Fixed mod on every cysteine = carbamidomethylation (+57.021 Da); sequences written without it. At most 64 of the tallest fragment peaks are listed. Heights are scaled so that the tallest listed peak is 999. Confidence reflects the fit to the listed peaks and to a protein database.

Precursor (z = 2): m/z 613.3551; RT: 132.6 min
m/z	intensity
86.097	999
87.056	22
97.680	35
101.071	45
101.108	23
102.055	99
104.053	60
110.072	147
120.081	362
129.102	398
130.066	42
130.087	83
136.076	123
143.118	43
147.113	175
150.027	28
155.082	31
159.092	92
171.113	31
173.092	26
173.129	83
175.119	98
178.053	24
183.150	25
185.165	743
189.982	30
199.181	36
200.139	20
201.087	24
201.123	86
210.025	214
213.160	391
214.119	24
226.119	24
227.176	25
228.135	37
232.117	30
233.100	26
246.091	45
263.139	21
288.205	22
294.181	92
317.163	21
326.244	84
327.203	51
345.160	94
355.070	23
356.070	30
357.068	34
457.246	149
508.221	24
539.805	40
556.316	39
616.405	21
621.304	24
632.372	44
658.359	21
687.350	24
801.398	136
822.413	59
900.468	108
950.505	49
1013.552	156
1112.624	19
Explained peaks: {"147.113": "y1", "294.181": "y2", "457.246": "y3", "556.316": "y4", "687.350": "y5", "801.398": "y6", "900.468": "y7", "1013.552": "y8", "1112.624": "y9", "213.160": "b2", "326.244": "b3", "129.102": "y1-H2O", "130.087": "y1-NH3", "185.165": "a2", "214.119": "internal-VN", "246.091": "internal-NM", "263.139": "internal-VY", "327.203": "internal-LVN", "345.160": "internal-VNM", "508.221": "internal-NMVY", "86.097": "imm(L/I)", "87.056": "imm(N)", "101.108": "imm(K)", "104.053": "imm(M)", "120.081": "imm(F)", "136.076": "imm(Y)"}
Suggested sequence: LVLVNMVYFK, firm, 99%
Formula: C60H96N12O13S
Monoisotopic mass: 1224.6941 Da
Error: +1.3 ppm
Explained intensity: 71%
Bonds covered: 9 of 9
Species: Homo sapiens
Measured neutral mass: 1224.696 Da

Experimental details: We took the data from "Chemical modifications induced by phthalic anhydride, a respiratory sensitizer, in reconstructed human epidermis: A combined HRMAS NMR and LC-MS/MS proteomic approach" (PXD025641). organism=Homo sapiens. Conditions of this sample: material: reconstructed human epidermis; treatment: phthalic anhydride (13C). Digestion enzyme: trypsin. Mass spectrometer: Q Exactive HF.